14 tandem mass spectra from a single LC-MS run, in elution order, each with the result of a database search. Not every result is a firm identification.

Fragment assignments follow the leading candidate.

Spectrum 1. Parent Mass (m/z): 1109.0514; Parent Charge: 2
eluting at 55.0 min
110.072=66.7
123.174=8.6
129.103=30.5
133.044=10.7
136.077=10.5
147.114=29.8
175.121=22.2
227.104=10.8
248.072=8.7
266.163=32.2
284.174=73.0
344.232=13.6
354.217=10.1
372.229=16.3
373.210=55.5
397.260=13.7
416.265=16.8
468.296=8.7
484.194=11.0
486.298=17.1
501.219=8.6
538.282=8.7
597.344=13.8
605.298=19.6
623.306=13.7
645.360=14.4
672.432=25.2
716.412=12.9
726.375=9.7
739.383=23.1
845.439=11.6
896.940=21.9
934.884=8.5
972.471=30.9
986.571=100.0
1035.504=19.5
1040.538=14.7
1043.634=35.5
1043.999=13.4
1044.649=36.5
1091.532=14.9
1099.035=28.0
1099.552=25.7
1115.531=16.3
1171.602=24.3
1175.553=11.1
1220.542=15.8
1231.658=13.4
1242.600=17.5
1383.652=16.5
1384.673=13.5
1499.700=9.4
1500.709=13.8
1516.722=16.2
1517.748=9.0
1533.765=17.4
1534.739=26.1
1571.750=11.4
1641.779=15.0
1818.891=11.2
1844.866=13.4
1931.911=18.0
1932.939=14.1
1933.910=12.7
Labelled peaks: y1 147.11, y2 284.17, y3 397.26, y4 468.30, y5 597.34, y6 726.38, y9 1040.54, y11 1242.60, y13 1499.70, y15 1641.78, y20(2+) 1044.00, b4 372.23, b7 645.36, b9 845.44, b12 1175.55, b19 1931.91, y1-18 129.10, y2-18 266.16, y20-17(2+) 1035.50, b4-18 354.22, a4 344.23, p-18(2+) 1099.04, p-17(2+) 1099.55, internal VTTA 373.21, immonium H 110.07, y13+i 1500.71
Plausible peptides:
1. KGSVTTAAEQSDSNIEEAIHK selected as M+2 | 0.99
Chemical formula: C91H151N27O37
Cleavages seen: 14 of 20
Taxon: Candida albicans
Neutral mass: 2216.088 Da (M+2 peak)

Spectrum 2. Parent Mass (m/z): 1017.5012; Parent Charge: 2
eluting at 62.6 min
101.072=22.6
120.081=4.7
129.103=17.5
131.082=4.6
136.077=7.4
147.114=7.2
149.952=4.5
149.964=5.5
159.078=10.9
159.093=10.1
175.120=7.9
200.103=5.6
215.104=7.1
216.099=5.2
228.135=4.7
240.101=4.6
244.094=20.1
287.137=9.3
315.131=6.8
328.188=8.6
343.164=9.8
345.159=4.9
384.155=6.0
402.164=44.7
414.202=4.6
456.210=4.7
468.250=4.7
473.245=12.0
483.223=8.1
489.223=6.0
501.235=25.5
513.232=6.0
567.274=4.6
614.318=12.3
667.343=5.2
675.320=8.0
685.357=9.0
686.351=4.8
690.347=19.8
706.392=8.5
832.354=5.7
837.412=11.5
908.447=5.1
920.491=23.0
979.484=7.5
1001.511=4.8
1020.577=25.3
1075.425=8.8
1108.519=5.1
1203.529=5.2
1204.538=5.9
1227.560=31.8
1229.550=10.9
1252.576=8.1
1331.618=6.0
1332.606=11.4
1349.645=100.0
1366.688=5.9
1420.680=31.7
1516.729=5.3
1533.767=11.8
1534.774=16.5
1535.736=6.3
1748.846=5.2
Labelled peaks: y1 147.11, y6 690.35, y7 837.41, y8 908.45, y9 979.48, y12 1252.58, y13 1349.65, y13(2+) 675.32, y14 1420.68, y15 1533.77, b2 159.08, b3 287.14, b4 402.16, b5 501.24, b6 614.32, b7 685.36, y1-18 129.10, y13-18 1331.62, y13-17 1332.61, y15-17 1516.73, b4-18 384.16, b5-18 483.22, b7-18 667.34, a2 131.08, internal AQ 200.10, internal DV 215.10, internal QD-28 216.10, internal QD 244.09, internal AQD 315.13, internal DVL 328.19, internal QDV 343.16, internal AQDV 414.20, internal PGSEAA 513.23, immonium Q 101.07, immonium F 120.08, y15+i 1534.77
Plausible peptides:
1. SAQDVLAPGSEAAFGN(deam)ENKK | 0.55
2. SAQDVLAPGSEAAFGNEN(deam)KK | 0.35
Too few site-determining ions to place the modification firmly.
Taxon: Candida albicans
Neutral mass: 2032.988 Da

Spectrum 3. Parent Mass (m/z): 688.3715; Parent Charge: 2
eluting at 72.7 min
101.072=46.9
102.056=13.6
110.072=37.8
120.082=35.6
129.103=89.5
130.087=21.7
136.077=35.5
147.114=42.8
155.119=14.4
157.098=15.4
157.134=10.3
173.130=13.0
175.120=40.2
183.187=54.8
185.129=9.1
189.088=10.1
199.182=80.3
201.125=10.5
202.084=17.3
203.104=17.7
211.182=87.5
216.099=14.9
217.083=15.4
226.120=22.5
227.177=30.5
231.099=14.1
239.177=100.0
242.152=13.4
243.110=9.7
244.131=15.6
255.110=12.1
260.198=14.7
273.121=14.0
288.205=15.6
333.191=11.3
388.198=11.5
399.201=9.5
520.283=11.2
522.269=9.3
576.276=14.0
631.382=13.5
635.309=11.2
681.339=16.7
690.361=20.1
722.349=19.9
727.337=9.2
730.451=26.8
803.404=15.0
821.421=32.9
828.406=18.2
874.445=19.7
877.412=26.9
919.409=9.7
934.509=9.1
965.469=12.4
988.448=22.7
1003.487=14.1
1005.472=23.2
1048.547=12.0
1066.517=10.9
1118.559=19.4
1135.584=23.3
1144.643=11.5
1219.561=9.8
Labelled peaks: y1 175.12, y2 288.21, y5 631.38, y6 730.45, y10 1144.64, b2 231.10, b7-17 727.34, a2 203.10, immonium E 102.06
Plausible peptides:
1. TENSNVVLTELR selected as M+1 | 0.65
2. something else | 0.35
Neutral mass: 1374.728 Da (M+1 peak)

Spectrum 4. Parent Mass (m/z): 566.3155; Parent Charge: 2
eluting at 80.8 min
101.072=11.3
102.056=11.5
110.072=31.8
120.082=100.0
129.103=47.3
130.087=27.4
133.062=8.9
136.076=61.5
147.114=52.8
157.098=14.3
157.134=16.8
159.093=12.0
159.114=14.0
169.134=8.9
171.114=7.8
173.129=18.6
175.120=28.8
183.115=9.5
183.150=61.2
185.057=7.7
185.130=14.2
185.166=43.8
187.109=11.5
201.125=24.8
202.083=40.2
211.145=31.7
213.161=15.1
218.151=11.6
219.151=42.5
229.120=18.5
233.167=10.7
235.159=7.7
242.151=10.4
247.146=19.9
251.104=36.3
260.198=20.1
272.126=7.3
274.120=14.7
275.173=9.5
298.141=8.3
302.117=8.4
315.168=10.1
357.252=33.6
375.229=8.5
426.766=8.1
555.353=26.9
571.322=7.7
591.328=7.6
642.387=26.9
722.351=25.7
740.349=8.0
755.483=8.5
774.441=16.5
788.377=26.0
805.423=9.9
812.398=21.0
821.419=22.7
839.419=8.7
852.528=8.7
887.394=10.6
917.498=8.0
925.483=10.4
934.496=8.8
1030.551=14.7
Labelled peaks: y1 147.11, y2 260.20, y3 375.23, y9 1030.55, b2 157.10, b3 272.13, y1-17 130.09, a2 129.10, immonium Q 101.07, immonium E 102.06
Plausible peptides:
1. VGDELQIDLK selected as M+2 | 0.85
2. DYPLSPPTLK selected as M+1 | 0.05
The fragments do not clearly separate these candidates.
Chemical formula: C49H84N12O18
Cleavages seen: 6 of 9
Taxon: Candida albicans
Neutral mass: 1130.616 Da (M+2 peak)

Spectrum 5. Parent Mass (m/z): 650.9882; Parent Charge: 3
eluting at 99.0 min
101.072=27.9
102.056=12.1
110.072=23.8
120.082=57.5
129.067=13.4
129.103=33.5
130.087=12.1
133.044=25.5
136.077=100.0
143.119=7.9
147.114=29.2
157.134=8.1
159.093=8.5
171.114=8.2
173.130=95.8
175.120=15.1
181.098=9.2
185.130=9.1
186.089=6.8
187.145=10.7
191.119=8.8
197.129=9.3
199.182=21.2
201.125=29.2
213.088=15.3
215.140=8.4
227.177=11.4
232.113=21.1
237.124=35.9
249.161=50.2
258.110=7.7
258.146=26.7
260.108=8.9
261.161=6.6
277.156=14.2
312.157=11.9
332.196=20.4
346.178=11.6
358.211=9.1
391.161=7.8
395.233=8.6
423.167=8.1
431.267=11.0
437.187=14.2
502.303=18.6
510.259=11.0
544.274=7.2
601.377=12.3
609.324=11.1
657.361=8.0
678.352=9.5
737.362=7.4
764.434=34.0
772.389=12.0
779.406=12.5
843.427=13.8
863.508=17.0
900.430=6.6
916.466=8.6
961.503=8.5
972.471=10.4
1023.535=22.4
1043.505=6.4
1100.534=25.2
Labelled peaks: y1 175.12, y5 678.35, y6 779.41, y7 916.47, y14(2+) 843.43, a2 237.12, internal FNE 391.16, immonium Q 101.07, immonium E 102.06, immonium H 110.07, immonium F 120.08, immonium Y 136.08
Plausible peptides:
1. TYQIDQGDIHTLFNER selected as M+1 | 0.75
2. something else | 0.25
Neutral mass: 1949.943 Da (M+1 peak)

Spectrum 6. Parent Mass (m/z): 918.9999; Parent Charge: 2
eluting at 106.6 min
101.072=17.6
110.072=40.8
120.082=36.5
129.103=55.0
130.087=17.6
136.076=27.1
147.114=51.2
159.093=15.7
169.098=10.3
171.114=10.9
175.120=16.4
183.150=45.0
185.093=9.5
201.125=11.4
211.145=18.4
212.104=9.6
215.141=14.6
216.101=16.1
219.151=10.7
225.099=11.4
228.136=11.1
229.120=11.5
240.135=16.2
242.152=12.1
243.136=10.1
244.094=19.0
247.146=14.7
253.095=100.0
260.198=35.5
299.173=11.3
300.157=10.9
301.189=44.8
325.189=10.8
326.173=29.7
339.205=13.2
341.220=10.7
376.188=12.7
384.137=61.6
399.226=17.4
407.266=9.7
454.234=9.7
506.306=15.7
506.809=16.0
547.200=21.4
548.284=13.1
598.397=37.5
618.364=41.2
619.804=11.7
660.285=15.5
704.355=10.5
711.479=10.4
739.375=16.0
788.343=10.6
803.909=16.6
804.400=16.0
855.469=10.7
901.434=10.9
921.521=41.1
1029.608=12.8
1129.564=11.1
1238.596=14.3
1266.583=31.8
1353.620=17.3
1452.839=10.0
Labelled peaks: y1 147.11, y2 260.20, y6 598.40, y7 711.48, b2 253.10, b3 384.14, b4 547.20, b5 660.29, b6 788.34, b7 901.43, b10 1238.60, b10(2+) 619.80, b13(2+) 739.38, y1-18 129.10, y1-17 130.09, a2 225.10, internal PAA 240.14, internal AAV 242.15, internal PAAV 339.21, immonium Q 101.07, immonium H 110.07, immonium Y 136.08
Plausible peptides:
1. DHMYLQLSHLPAAVLK selected as M+1 | 0.99
Chemical formula: C84H134N22O22S
Cleavages seen: 11 of 15
Taxon: Candida albicans
Neutral mass: 1835.985 Da (M+1 peak)

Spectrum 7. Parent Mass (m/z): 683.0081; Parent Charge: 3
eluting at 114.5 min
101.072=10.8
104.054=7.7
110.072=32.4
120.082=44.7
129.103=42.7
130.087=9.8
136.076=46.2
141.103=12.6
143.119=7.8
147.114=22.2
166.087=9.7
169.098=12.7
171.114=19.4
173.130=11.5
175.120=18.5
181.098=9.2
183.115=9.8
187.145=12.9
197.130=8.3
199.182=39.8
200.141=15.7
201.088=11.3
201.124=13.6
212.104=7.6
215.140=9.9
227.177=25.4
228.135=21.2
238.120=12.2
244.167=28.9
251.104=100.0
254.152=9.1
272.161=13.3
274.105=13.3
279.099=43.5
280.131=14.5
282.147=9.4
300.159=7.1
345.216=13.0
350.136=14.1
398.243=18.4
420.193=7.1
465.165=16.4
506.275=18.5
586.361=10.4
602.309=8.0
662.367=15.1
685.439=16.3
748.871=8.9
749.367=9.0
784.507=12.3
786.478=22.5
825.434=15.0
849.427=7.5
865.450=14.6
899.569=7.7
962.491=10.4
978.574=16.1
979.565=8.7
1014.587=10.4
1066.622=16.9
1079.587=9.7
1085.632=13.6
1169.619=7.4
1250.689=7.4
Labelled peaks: nothing assigned
Plausible peptides: no reliable match
Neutral mass: 2046.002 Da

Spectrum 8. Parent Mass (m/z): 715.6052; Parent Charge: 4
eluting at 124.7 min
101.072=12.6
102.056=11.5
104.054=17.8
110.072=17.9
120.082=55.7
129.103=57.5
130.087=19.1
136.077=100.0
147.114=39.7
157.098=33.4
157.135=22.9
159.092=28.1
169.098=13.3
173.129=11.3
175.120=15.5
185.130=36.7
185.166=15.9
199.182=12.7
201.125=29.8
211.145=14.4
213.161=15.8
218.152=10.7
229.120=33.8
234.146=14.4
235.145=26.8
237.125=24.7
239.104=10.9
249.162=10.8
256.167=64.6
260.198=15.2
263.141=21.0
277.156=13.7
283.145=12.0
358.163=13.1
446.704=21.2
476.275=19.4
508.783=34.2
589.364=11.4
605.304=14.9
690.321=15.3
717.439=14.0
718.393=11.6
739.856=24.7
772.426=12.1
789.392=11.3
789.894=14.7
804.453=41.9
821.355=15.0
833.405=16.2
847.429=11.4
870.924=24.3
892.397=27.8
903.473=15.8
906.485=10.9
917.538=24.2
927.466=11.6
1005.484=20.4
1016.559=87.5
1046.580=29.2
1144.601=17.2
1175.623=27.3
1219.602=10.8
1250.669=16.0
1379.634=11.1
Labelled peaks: y1 147.11, y2 234.15, y12 1379.63, y12(2+) 690.32, y13(2+) 739.86, y14(2+) 789.39, y15(2+) 870.92, y16(2+) 927.47, b7 821.36, b8 892.40, b8(2+) 446.70, b9 1005.48, y1-18 129.10, y1-17 130.09, immonium E 102.06, immonium H 110.07, immonium F 120.08, immonium Y 136.08, y14(2+)+i 789.89
Plausible peptides:
1. HYFTGTNALIYVVDSSDVDRLEESK selected as M+1 | 0.90
Chemical formula: C126H192N32O44
Cleavages seen: 9 of 24
Taxon: Candida albicans
Neutral mass: 2858.392 Da (M+1 peak)

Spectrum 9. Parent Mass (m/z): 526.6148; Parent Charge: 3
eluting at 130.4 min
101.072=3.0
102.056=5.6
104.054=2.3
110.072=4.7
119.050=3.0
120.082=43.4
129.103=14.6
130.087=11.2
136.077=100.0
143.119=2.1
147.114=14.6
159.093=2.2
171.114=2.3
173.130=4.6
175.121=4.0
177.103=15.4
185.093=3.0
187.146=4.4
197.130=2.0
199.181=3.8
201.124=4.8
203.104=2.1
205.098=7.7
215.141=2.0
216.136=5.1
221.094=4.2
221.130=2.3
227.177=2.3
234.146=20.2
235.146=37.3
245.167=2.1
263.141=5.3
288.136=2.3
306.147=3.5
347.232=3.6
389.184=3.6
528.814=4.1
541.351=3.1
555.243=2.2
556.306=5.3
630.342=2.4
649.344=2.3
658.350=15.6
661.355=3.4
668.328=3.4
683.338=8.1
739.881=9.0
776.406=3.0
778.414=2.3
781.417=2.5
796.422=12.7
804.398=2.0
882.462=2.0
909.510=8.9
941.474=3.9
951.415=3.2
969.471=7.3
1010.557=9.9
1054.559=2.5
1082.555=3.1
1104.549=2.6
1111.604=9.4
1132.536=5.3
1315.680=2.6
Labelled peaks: y1 147.11, y2 234.15, y3 347.23, y6 683.34, y7 796.42, y8 909.51, y9 1010.56, y10 1111.60, y10(2+) 556.31, y12(2+) 658.35, y13(2+) 739.88, b2 263.14, y1-18 129.10, y1-17 130.09, y2-18 216.14, y7-18 778.41, y12-18(2+) 649.34, a2 235.15, internal IS-28 173.13, internal GF-28 177.10, internal TT-18 185.09, internal TL-28 187.15, internal TL-18 197.13, internal LL-28 199.18, internal IS 201.12, internal TT 203.10, internal GF 205.10, internal TL 215.14, internal YG 221.09, internal LL 227.18, internal GFT-18 288.14, internal GFT 306.15, immonium F 120.08, immonium Y 136.08
Plausible peptides:
1. VYGFTTLLANEISK plus a sodium ion in place of a proton (+21.982 Da), site not determined | 0.90
Taxon: Candida albicans
Neutral mass: 1576.823 Da

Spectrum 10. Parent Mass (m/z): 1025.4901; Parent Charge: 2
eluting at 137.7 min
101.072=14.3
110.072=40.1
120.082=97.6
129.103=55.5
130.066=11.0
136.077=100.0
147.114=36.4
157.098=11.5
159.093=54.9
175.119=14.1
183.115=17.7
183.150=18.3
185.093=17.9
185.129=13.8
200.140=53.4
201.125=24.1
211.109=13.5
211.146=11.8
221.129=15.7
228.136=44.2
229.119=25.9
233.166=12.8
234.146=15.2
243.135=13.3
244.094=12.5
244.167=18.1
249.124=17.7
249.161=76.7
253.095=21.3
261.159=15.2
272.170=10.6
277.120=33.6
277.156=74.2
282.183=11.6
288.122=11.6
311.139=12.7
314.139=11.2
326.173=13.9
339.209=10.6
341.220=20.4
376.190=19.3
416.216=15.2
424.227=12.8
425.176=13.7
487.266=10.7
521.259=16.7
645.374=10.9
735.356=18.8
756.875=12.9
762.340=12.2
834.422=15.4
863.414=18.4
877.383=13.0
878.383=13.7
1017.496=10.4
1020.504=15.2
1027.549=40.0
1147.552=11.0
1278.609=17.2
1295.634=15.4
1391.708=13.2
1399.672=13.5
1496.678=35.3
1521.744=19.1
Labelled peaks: y1 147.11, y5 521.26, y7 735.36, y8 834.42, y9 1020.50, b2 277.16, b3 424.23, y1-18 129.10, y2-18 200.14, y2-17 201.13, y4-18 416.22, a2 249.16, internal PS-28 157.10, internal PS 185.09, internal LF-28 233.17, internal FE-28 249.12, internal LF 261.16, internal FE 277.12, internal SEA 288.12, immonium F 120.08, immonium Y 136.08, immonium W 159.09
Plausible peptides:
1. YLFEPSEYWVDVSSEAK selected as M+1 | 0.99
Chemical formula: C96H133N19O31
Cleavages seen: 7 of 16
Taxon: Candida albicans
Neutral mass: 2048.966 Da (M+1 peak)

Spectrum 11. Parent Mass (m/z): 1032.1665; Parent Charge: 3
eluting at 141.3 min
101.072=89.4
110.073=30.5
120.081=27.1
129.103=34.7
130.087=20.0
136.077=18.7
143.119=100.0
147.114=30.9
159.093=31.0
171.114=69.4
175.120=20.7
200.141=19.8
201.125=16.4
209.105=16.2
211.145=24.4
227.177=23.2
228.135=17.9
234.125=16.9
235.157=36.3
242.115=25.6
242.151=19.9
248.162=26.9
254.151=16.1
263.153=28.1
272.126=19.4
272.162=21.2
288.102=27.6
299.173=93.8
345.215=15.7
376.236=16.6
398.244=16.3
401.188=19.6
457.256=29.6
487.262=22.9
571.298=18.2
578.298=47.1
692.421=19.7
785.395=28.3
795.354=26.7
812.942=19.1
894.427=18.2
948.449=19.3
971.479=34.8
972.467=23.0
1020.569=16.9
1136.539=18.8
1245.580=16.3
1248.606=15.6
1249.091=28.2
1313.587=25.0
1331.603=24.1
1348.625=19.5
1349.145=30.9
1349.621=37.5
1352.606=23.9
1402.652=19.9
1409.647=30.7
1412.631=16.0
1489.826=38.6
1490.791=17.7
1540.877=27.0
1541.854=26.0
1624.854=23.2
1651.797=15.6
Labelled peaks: y1 147.11, y2 248.16, y7 795.35, y8 894.43, y10 1136.54, y12 1352.61, y13 1409.65, y23(2+) 1248.61, y25(2+) 1348.63, b2 171.11, b3 299.17, b4 398.24, y1-18 129.10, y1-17 130.09, a2 143.12, internal VAT-18 254.15, internal AEA 272.13, internal VAT 272.16, immonium Q 101.07
Plausible peptides:
1. GLQVAEAAC(cam)NVTNDLKGESLEVATDMETK selected as M+1 | 0.80
2. something else | 0.20
Neutral mass: 3093.478 Da (M+1 peak)

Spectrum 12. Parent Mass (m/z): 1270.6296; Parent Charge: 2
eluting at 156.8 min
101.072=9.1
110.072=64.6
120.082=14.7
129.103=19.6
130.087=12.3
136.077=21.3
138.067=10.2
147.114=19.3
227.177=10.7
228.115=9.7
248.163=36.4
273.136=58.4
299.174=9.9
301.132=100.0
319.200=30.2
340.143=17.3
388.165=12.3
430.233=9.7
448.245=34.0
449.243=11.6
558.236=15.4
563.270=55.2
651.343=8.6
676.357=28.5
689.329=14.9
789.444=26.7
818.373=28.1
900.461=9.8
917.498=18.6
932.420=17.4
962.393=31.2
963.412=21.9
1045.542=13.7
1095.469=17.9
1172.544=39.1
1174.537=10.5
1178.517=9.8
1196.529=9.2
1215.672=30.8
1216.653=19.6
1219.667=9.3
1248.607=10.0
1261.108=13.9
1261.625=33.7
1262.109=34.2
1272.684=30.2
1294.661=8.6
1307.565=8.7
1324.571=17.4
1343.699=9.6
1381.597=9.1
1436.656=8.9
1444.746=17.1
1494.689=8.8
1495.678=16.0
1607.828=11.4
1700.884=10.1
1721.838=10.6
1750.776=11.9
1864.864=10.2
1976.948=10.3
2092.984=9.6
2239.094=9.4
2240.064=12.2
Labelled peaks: y1 147.11, y2 248.16, y3 319.20, y4 448.25, y5 563.27, y6 676.36, y7 789.44, y8 917.50, y9 1045.54, y11 1215.67, y12 1343.70, y13 1444.75, y14 1607.83, y15 1721.84, y20 2239.09, b2 301.13, b3 388.17, b6 689.33, b7 818.37, b8 932.42, b9 1095.47, b10 1196.53, b11 1324.57, b12 1381.60, b13 1494.69, b15 1750.78, b17 1976.95, y1-18 129.10, y1-17 130.09, y4-18 430.23, y8-17 900.46, b5-18 558.24, b10-18 1178.52, b11-17 1307.57, a2 273.14, p-18(2+) 1261.11, p-17(2+) 1261.63, internal LI 227.18, internal QGL 299.17, immonium Q 101.07, immonium H 110.07, immonium Y 136.08
Plausible peptides:
1. HYSSTLENYTQGLQQLIDEATK selected as M+1 | 0.99
Chemical formula: C110H171N29O40
Cleavages seen: 18 of 21
Taxon: Candida albicans
Neutral mass: 2539.245 Da (M+1 peak)

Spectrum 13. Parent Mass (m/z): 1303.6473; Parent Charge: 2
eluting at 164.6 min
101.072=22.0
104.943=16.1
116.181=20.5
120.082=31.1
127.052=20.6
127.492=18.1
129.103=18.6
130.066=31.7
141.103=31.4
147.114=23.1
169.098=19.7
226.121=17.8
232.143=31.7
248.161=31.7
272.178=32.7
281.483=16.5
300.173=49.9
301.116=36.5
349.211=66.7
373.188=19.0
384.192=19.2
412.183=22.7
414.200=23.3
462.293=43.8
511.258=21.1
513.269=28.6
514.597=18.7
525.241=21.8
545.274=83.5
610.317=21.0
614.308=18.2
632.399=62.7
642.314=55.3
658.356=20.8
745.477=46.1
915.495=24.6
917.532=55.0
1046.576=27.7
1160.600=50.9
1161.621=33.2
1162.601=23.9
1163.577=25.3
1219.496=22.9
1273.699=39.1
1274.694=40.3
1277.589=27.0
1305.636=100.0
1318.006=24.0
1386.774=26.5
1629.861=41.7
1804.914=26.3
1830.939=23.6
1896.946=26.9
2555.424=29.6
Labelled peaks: y1 147.11, y2 248.16, y3 349.21, y4 462.29, y6 632.40, y7 745.48, y9 917.53, y10 1046.58, y11 1160.60, y12 1273.70, y13 1386.77, y15 1629.86, y17(2+) 915.50, b2 300.17, b10 1219.50, y1-18 129.10, a2 272.18, internal NEG 301.12, internal LNEG 414.20, immonium Q 101.07, y12+i 1274.69
Plausible peptides:
1. IWSNC(cam)DSLDQLLNEGDLGLLTTK selected as M+1 | 0.90
2. IWSN(deam)C(cam)DSLDQLLNEGDLGLLTTK | 0.10
A deamidated peptide is hard to tell from a heavier isotope of the unmodified one.
Chemical formula: C112H181N29O40S
Cleavages seen: 14 of 22
Taxon: Candida albicans
Neutral mass: 2605.280 Da (M+1 peak)

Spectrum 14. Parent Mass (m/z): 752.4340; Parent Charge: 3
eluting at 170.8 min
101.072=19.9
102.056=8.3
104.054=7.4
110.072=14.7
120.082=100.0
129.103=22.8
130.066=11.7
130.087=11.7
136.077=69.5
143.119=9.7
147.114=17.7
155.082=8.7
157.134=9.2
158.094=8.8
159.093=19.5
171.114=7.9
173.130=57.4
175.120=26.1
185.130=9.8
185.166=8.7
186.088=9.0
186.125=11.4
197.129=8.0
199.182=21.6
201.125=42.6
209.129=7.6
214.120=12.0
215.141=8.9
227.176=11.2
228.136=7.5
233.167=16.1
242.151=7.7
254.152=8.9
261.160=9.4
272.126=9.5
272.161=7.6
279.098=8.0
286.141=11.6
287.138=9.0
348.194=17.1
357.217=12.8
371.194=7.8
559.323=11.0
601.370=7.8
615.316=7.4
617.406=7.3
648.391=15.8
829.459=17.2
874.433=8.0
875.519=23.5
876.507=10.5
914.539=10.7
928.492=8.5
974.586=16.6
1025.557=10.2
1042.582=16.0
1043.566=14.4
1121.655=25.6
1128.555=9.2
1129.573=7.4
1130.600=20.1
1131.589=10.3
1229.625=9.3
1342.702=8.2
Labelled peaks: y1 175.12, y5 601.37, y7 829.46, y9 1043.57, y10 1130.60, b2 227.18, y1-17 158.09, y9-18 1025.56, a2 199.18, immonium E 102.06
Plausible peptides:
1. LLSEIAGLTLLSDVNNAELIR selected as M+1 | 0.85
2. something else | 0.15
Chemical formula: C99H172N26O33
Cleavages seen: 6 of 20
Taxon: Candida albicans
Neutral mass: 2254.280 Da (M+1 peak)

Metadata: Sample: Candida albicans. Isolated mitochondria; filter-aided sample preparation with trypsin digestion on 30 kDa spin filters; LC-MS/MS on an LTQ Orbitrap Elite. Recorded for this sample: material: isolated mitochondria; extract: FASP trypsin digest. Digestion protease: trypsin. Setup: LTQ Orbitrap Elite, HCD.